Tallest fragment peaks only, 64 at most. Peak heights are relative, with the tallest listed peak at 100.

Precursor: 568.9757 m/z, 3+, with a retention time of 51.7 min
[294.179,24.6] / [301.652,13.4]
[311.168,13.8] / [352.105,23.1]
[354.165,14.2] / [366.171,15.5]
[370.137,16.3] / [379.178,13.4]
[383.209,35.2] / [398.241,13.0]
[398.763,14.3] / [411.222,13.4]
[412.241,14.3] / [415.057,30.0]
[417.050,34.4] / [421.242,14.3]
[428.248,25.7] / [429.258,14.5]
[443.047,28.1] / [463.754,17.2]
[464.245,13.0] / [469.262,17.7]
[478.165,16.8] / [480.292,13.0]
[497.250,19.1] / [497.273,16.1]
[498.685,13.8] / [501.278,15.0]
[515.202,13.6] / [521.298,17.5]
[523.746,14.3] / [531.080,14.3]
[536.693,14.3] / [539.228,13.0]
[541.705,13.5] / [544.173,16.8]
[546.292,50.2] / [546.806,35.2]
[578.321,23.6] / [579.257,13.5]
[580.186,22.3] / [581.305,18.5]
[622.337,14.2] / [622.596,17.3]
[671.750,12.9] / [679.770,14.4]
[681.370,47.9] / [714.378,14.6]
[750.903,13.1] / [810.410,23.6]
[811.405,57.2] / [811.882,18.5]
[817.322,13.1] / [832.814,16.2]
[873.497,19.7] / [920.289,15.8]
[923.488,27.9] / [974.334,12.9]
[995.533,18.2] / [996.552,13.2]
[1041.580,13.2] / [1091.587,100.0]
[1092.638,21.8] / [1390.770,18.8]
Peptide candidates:
1. SVQSIVPALEIANAHR (0.90)
Elemental formula: C74H125N23O23 | Precursor error: -15.6 ppm | Intensity explained: 25% | Cleavages seen: 7 of 15 | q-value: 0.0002 | Neutral mass: 1703.905 Da
Peaks accounted for: 383.209 = y3 | 497.250 = y4 | 546.292 = y10++ | 681.370 = y6 | 750.903 = y14-H2O++ | 810.410 = y7 | 923.488 = y8 | 1091.587 = y10 | 1390.770 = y13

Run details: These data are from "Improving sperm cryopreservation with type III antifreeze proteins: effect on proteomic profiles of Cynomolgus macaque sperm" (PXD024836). Conditions of this sample: organism: Macaca fascicularis; material: sperm. The proteins had been digested by trypsin. The peptides were measured on timsTOF Pro.